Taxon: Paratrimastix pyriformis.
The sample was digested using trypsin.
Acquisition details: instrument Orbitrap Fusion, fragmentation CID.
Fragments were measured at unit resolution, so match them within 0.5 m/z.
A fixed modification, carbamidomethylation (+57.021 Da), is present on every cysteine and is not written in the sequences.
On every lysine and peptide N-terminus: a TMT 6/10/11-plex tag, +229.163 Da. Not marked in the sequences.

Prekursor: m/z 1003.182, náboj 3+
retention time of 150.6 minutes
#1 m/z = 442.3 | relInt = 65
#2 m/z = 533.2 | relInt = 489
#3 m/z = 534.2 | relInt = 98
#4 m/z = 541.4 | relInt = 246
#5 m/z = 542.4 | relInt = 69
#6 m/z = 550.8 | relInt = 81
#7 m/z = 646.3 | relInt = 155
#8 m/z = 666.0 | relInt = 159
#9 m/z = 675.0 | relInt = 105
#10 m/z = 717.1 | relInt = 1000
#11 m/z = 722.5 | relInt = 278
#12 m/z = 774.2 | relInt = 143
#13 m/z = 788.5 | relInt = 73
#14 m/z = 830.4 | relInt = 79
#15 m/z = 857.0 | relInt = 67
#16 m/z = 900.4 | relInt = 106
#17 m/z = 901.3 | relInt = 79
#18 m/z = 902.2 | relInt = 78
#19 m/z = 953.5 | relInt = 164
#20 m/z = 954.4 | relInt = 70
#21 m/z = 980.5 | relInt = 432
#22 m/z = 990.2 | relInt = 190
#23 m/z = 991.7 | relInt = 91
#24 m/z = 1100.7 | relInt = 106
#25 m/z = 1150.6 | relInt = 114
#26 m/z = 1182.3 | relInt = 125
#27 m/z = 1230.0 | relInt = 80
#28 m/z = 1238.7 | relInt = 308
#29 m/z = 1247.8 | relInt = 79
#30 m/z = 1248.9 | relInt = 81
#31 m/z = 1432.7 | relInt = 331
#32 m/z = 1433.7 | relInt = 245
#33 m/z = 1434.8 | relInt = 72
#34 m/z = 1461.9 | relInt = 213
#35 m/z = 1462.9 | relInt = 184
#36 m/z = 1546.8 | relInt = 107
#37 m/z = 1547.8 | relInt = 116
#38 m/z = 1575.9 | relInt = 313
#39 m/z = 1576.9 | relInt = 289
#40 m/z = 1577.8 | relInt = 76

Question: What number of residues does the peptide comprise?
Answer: The peptide is 24 residues long.

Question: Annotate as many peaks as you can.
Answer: y4 = 533.2, y5 = 646.3, y9 = 1150.6, y12 = 1432.7, y12^2 = 717.1, y13 = 1546.8, y13^2 = 774.2, b2 = 442.3, b3 = 541.4, b7 = 953.5, b8 = 1100.7, b8^2 = 550.8, b9 = 1247.8, b10^2 = 675.0, b11 = 1461.9, b12 = 1575.9, b12^2 = 788.5, y4 M+1 = 534.2, b3 M+1 = 542.4, y12 M+1 = 1433.7, b11 M+1 = 1462.9, b12 M+1 = 1576.9

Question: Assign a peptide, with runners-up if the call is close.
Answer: {"VLVPEGEFFTLNPGQCCLAITQER": "99%"}